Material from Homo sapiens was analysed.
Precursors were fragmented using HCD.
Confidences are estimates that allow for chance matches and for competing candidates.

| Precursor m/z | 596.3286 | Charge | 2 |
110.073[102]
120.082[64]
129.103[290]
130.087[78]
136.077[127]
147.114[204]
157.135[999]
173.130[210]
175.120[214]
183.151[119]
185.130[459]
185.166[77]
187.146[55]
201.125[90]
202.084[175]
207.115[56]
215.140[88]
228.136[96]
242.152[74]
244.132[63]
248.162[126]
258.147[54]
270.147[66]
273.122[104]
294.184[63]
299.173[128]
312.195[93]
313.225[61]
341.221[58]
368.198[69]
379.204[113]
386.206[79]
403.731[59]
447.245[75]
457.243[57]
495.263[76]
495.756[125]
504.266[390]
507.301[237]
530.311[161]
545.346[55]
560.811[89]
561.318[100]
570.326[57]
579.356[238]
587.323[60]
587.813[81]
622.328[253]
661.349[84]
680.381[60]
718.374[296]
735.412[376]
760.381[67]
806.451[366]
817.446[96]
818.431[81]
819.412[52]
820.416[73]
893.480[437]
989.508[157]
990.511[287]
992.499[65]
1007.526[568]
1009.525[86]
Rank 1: ALNSAIDKMTK
Assignment confidence: near certain
Chemical formula: C50H90N14O17S
Theoretical neutral mass: 1190.6329 Da
Share of listed intensity explained: 65%
Backbone bonds with an ion: 10 of 10
From protein: Catenin alpha-1 (CTNNA1, P35221)
Measured neutral mass: 1190.643 Da
Interpreted peaks: 147.114 = y1, 248.162 = y2, 379.204 = y3, 507.301 = y4, 622.328 = y5, 735.412 = y6, 806.451 = y7, 403.731 = y7^2, 893.480 = y8, 447.245 = y8^2, 1007.526 = y9, 504.266 = y9^2, 560.811 = y10^2, 185.130 = b2, 299.173 = b3, 386.206 = b4, 457.243 = b5, 570.326 = b6, 129.103 = y1-18, 130.087 = y1-17, 989.508 = y9-18, 495.263 = y9-18^2, 495.756 = y9-17^2, 368.198 = b4-18, 157.135 = a2, 587.323 = prec-18^2, 587.813 = prec-17^2, 202.084 = NS internal, 228.136 = LN internal, 244.132 = DK internal, 273.122 = NSA internal